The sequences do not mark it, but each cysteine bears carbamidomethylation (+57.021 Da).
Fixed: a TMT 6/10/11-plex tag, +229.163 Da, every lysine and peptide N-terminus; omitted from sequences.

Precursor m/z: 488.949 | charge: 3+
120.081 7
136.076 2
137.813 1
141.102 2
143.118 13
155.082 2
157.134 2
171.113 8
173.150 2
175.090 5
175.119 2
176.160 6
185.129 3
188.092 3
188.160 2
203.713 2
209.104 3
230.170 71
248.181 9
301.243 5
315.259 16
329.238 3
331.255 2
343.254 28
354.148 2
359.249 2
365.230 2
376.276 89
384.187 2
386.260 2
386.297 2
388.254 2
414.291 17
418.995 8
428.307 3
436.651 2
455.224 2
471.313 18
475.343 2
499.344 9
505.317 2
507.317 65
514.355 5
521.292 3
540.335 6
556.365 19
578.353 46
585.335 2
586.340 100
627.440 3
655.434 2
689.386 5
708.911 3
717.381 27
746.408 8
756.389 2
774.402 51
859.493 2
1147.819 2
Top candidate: IAGN[+0.9840]MGLAMK
Match confidence: high
Alternatives: none found
Modified residues: deamidation on N4
Calculated monoisotopic mass: 1463.8246 Da
Intensity explained: 81%
Protein: Sterol carrier protein 2 (Scp2, P32020)
Location: 525-534
Protein's organism: Mus musculus
Peak assignments: 143.118 (int(GL-CO)), 157.134 (int(LA-CO)), 171.113 (int(GL)), 185.129 (int(LA)), 230.170 (intact tag), 315.259 (a1), 343.254 (b1), 359.249 (y1-NH3), 376.276 (y1), 386.297 (a2), 414.291 (b2), 471.313 (b3), 507.317 (y2), 578.353 (y3), 586.340 (b4), 689.386 (a5), 717.381 (b5), 746.408 (a6), 756.389 (b6-H2O), 774.402 (b6)

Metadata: Organism: Mus musculus. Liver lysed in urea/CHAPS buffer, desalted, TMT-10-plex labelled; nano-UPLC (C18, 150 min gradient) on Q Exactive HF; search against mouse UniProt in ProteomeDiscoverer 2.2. The sample: material: liver. For digestion, trypsin was used. Instrument of acquisition: Q Exactive HF.